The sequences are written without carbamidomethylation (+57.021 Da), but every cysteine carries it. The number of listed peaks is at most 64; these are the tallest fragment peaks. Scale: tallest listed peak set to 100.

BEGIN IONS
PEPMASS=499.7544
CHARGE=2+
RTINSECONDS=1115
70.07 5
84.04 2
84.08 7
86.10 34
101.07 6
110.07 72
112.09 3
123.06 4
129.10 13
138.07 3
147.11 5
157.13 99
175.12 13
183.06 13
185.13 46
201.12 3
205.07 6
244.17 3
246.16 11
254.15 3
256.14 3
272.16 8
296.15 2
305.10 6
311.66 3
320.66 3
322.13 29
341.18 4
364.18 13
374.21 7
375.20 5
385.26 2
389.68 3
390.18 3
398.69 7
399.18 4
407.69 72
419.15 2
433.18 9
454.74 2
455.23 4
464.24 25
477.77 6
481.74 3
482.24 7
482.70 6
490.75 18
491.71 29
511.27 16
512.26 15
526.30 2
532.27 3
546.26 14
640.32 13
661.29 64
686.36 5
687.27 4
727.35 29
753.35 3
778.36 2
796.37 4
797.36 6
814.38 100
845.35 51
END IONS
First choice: ALSSQ(deam)HQAR (0.95) or ALSSQHQ(deam)AR (0.05)
The doubt is over which residue is modified.
Modified residues: deamidation on Q5; Elemental formula: C40H67N15O15; Calculated monoisotopic mass: 997.4941 Da; Bond coverage: 8 of 8; Observed mass: 997.494 Da
Fragment assignments (top candidate):
- 84.04: imm Q-NH3
- 86.10: imm L/I
- 101.07: imm Q
- 110.07: imm H
- 112.09: imm R-NH3
- 157.13: a2
- 175.12: y1
- 185.13: b2
- 201.12: internal LS
- 244.17: a3
- 246.16: y2
- 254.15: b3-H2O
- 256.14: y4++
- 272.16: b3
- 320.66: y5++
- 341.18: b4-H2O
- 364.18: y6++
- 374.21: y3
- 398.69: y7-H2O++
- 399.18: y7-NH3++
- 407.69: y7++
- 455.23: y8-H2O++
- 464.24: y8++
- 490.75: prec-H2O++
- 511.27: y4
- 640.32: y5
- 727.35: y6
- 753.35: b7
- 796.37: y7-H2O
- 797.36: y7-NH3
- 814.38: y7

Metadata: The sample under study is from Homo sapiens. Ion dissociation was performed by HCD.